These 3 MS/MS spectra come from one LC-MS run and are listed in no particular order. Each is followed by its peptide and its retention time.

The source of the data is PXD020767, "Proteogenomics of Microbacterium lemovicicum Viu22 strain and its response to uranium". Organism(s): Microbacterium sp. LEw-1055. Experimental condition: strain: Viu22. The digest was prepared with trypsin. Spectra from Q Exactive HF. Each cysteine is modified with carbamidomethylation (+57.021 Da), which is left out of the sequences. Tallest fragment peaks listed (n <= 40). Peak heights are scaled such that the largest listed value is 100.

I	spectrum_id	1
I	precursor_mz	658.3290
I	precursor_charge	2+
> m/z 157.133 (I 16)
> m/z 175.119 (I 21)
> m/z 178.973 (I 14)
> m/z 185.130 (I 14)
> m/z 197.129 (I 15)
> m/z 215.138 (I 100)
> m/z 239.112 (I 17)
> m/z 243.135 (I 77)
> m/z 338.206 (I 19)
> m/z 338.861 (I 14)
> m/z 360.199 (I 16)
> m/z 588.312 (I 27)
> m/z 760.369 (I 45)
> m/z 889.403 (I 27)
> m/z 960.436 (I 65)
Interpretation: ELLAEGDVEGAGR 0.99
Peak identities:
ion	m/z
LA-CO internal	157.133
y1	175.119
LA internal	185.130
a2	215.138
b2	243.135
b3-H2O	338.206
y4	360.199
y6	588.312
y8	760.369
y9	889.403
y10	960.436
RT (min): 55.0

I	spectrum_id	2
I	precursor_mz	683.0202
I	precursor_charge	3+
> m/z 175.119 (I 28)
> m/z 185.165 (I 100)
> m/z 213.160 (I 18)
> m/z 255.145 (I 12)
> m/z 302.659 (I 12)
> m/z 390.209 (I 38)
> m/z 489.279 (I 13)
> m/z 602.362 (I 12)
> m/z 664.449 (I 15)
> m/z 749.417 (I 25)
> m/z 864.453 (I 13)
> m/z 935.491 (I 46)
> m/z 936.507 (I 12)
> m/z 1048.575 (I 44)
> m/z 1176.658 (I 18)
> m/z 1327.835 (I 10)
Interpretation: IVDEGDGGQKLADFLVSQR 0.99
Peak identities:
ion	m/z
y1	175.119
a2	185.165
b2	213.160
y3	390.209
y4	489.279
y5	602.362
y6	749.417
y7	864.453
y8	935.491
y9	1048.575
y10	1176.658
RT (min): 86.5

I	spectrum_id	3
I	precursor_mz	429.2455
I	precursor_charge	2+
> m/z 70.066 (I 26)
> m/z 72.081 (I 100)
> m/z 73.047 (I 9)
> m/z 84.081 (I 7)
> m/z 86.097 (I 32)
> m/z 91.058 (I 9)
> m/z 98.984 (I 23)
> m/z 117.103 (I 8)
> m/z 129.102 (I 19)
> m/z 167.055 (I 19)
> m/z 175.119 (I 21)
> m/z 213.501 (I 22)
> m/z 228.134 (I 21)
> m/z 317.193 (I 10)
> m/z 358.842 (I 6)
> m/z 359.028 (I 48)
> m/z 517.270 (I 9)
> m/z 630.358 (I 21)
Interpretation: VQLAEAAR 0.99
Peak identities:
ion	m/z
immonium V	72.081
immonium L/I	86.097
y1	175.119
b2	228.134
y3	317.193
y5	517.270
y6	630.358
RT (min): 28.7